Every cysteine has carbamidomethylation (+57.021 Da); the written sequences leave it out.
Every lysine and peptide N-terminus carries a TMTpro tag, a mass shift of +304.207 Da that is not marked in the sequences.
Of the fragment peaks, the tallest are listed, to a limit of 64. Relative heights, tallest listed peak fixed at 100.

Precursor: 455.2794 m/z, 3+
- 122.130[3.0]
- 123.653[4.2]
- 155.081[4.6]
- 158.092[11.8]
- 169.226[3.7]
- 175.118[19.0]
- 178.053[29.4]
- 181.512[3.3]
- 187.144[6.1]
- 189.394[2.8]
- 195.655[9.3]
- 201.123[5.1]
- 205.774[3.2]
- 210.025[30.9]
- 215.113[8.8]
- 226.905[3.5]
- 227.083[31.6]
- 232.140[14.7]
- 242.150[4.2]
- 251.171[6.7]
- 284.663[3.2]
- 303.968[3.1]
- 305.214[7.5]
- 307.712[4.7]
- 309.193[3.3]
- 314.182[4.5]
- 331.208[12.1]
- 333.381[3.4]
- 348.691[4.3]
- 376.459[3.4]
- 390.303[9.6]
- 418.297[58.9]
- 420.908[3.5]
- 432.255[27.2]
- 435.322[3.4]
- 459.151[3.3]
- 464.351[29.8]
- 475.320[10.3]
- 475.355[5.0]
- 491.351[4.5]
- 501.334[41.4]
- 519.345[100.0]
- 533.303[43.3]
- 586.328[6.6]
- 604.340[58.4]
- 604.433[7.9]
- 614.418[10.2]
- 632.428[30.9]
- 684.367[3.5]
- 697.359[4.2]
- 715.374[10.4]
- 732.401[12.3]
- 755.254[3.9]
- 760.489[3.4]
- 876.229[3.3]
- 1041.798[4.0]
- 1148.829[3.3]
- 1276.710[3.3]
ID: ITLQATTVGR
Certainty: near certain
Modified residues: only the fixed ones
Chemical formula: C53[13C]7H107N15[15N]2O18
Theoretical neutral mass: 1362.8156 Da
Precursor error: +0.6 ppm
Explained intensity: 67%
Cleavages seen: 9 of 9
Precursor neutral mass: 1362.816 Da
Peak assignments: 158.092 -> y1-NH3, 175.118 -> y1, 201.123 -> TV internal, 215.113 -> y2-NH3, 232.140 -> y2, 242.150 -> LQ internal, 305.214 -> cleaved tag, 314.182 -> y3-NH3, 331.208 -> y3, 390.303 -> a1, 418.297 -> b1, 432.255 -> y4, 491.351 -> a2, 501.334 -> b2-H2O, 519.345 -> b2, 533.303 -> y5, 586.328 -> y6-H2O, 604.340 -> y6, 604.433 -> a3, 614.418 -> b3-H2O, 632.428 -> b3, 715.374 -> y7-NH3, 732.401 -> y7, 760.489 -> b4

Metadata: Proteolysis was carried out with trypsin. The spectra were recorded on Orbitrap Exploris 480. Fragment peaks have been charge-reduced to 1+ wherever their charge could be determined.